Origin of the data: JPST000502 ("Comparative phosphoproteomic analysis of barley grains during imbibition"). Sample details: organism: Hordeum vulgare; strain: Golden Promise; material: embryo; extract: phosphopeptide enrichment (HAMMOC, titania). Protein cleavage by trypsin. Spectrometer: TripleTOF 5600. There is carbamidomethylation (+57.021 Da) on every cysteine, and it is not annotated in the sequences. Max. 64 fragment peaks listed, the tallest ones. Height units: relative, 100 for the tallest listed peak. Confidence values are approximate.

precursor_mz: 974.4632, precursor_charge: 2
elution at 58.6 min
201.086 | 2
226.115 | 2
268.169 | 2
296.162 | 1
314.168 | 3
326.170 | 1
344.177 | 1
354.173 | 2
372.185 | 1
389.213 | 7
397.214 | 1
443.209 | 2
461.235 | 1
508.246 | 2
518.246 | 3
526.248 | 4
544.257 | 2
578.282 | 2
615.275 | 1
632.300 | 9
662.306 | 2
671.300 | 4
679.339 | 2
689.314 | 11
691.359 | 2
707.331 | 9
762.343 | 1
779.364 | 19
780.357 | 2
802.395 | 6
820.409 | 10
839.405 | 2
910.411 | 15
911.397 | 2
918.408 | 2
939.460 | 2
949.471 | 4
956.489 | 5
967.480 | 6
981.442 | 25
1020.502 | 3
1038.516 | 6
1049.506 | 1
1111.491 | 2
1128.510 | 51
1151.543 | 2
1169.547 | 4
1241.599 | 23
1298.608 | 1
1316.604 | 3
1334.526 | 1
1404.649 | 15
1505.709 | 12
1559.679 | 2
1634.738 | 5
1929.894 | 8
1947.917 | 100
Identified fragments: 201.086 = b2 | 296.162 = b3-H2O | 314.168 = b3 | 326.170 = LET-H2O internal | 344.177 = LET internal | 372.185 = y3-NH3 | 389.213 = y3 | 443.209 = b4 | 526.248 = b5-H2O | 544.257 = b5 | 615.275 = y5-NH3 | 632.300 = y5 | 689.314 = b6-H2O | 707.331 = b6 | 762.343 = y6-NH3 | 779.364 = y6 | 802.395 = b7-H2O | 820.409 = b7 | 910.411 = y7 | 949.471 = b8-H2O | 967.480 = b8 | 981.442 = y8 | 1020.502 = b9-H2O | 1038.516 = b9 | 1111.491 = y9-NH3 | 1128.510 = y9 | 1151.543 = b10-H2O | 1169.547 = b10 | 1241.599 = y10 | 1298.608 = b11-H2O | 1316.604 = b11 | 1404.649 = y11 | 1505.709 = y12 | 1559.679 = b13 | 1634.738 = y13 | 1947.917 = parent
Best hit: EALETYIFAMFNENQK (0.99)
Mods: none
Elemental formula: C88H130N20O28S
Theoretical neutral mass: 1946.9084 Da
Precursor mass error: +1.8 ppm
Matched intensity: 88%
Cleavages seen: 11 of 15
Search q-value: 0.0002
Neutral mass: 1946.912 Da
Residues the ladder does not order: E1-A2, N12-E13, N14-K16